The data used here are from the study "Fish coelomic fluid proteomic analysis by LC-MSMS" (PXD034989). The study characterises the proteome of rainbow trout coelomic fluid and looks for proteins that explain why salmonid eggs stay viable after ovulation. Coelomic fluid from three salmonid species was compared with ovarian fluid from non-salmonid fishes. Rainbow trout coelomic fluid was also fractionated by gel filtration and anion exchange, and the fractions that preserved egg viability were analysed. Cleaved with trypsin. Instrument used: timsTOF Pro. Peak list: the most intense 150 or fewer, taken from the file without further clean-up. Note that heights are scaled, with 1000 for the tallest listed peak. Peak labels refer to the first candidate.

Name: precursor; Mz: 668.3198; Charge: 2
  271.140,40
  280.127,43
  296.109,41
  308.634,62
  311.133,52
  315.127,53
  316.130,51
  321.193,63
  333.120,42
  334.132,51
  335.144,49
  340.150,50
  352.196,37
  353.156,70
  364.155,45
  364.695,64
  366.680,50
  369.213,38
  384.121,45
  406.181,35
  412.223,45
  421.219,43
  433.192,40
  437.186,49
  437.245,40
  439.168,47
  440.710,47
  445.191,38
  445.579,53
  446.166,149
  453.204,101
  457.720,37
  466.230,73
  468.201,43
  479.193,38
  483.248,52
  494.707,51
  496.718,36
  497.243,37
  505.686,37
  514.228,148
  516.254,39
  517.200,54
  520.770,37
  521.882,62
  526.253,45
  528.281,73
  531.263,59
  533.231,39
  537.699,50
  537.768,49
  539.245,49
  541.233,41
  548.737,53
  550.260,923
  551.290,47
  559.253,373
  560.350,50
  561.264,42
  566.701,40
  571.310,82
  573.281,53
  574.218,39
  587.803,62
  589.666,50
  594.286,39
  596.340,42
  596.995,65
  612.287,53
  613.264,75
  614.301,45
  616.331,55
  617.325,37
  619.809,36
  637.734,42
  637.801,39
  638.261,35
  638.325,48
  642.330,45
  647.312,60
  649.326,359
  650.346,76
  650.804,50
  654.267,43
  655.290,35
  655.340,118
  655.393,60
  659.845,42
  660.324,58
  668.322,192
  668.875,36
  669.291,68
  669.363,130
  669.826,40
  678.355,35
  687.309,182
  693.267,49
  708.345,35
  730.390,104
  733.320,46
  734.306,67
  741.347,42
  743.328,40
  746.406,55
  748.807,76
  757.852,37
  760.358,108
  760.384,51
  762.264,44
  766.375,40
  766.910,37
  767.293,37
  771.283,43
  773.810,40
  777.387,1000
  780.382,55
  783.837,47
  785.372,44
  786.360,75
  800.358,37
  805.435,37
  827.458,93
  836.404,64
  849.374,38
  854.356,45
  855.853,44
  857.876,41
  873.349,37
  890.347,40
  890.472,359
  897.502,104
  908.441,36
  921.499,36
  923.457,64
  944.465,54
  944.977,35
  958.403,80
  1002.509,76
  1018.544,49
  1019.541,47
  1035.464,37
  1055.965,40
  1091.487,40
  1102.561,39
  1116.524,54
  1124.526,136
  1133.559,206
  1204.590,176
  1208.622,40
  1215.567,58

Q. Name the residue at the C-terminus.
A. R, arginine.

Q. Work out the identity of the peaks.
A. 315.127 = int ADQ | 446.166 = b_4+ | 453.204 = y_3+ | 533.231 = y_4-NH3+ | 541.233 = b_5-H2O+ | 550.260 = y_4+ | 559.253 = b_5+ | 594.286 = y_10-NH3++ | 649.326 = y_5+ | 668.322 = precursor++ | 687.309 = b_6+ | 760.358 = y_6-NH3+ | 777.387 = y_6+ | 890.472 = y_7+ | 1018.544 = y_8+ | 1019.541 = y_8+ isotope | 1116.524 = y_9-NH3+ | 1133.559 = y_9+ | 1204.590 = y_10+

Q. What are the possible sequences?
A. MADQLQVPYDR (0.99)

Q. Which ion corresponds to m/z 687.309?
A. m/z 687.309 is labelled b_6+, which refers to the first 6 residues (MADQLQ), charge 1+.

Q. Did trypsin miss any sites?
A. None were missed.

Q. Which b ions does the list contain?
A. b4, b5 and b6.